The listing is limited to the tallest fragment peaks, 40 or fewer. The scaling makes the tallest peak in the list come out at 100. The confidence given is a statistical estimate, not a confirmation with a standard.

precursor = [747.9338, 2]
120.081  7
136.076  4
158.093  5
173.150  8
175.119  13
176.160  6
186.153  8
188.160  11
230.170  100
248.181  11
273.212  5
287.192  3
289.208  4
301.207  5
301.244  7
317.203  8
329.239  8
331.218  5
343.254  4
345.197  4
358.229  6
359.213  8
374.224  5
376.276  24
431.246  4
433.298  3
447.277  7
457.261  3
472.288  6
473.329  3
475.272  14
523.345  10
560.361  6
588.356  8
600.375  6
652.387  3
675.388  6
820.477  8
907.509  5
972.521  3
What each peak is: 376.276 [y1]; 523.345 [y2]; 652.387 [y3]; 820.477 [y5]; 907.509 [y6]; 317.203 [b1]; 374.224 [b2]; 475.272 [b3]; 588.356 [b4]; 675.388 [b5]; 972.521 [b8]; 457.261 [b3-18]; 289.208 [a1]; 447.277 [a3]; 560.361 [a4]; 120.081 [F immonium]; 230.170 [whole tag]
Peptide matches:
#1 (+229.16)-SGTISPAEFK(+229.16) (prob. 99%)
PTMs: a TMT 6/10/11-plex tag on the N-terminus and a TMT 6/10/11-plex tag on K10
Formula: C62[13C]8H113N13[15N]2O20
Monoisotopic mass: 1493.8495 Da
Precursor error: +2.3 ppm
Matched intensity: 61%
Bond coverage: 8 of 9
Protein's organism: Emiliania huxleyi
Observed mass: 1493.853 Da

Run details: The material is from Emiliania huxleyi. For digestion, trypsin was used. Note that the data were acquired on Q Exactive HF with HCD fragmentation.